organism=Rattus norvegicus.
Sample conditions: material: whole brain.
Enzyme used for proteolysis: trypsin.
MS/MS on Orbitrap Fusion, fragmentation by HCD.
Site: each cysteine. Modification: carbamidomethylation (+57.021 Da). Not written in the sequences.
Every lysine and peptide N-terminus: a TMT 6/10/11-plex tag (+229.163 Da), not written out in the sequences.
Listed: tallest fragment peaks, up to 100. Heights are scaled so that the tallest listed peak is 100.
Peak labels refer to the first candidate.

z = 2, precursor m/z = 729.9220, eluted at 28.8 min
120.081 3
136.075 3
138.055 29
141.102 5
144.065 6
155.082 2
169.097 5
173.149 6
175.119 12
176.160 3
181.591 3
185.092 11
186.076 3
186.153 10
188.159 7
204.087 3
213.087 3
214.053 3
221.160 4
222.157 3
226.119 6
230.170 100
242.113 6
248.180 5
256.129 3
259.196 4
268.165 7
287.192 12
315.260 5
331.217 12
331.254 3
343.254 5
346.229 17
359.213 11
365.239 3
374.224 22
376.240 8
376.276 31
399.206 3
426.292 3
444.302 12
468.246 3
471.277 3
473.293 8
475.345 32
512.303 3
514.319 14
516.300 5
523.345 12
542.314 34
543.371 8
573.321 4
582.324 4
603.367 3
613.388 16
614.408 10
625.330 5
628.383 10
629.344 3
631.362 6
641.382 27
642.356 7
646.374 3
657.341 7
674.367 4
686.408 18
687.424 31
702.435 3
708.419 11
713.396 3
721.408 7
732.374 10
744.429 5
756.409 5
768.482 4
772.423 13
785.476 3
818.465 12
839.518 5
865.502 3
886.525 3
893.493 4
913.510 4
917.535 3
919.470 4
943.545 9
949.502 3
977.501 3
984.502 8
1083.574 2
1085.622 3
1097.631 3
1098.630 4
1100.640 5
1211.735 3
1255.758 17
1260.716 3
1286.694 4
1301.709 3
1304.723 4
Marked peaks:
376.276 y1
475.345 y2
687.424 y4
818.465 y5
917.535 y6
1085.622 y8
287.192 b1
374.224 b2
471.277 b3
542.314 b4
641.382 b5
772.423 b6
984.502 b8
1083.574 b9
259.196 a1
346.229 a2
514.319 a4
613.388 a5
744.429 a6
721.408 precursor-NH3 2+
256.129 SPA internal
268.165 PAV internal
399.206 PAVM internal
230.170 whole tag
Ranked matches:
#1 GSPAVMPDVK, 99%
Molecular formula: C59[13C]8H113N13[15N]2O18S
Monoisotopic mass: 1457.8318 Da
Error: -1.6 ppm
Matched intensity: 48%
Backbone bonds with an ion: 8 of 9
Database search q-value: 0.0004
Protein match: Tudor domain-containing protein 7 (Tdrd7, Q9R1R4)
Neutral mass: 1457.829 Da
Residues the ladder does not order: P7-D8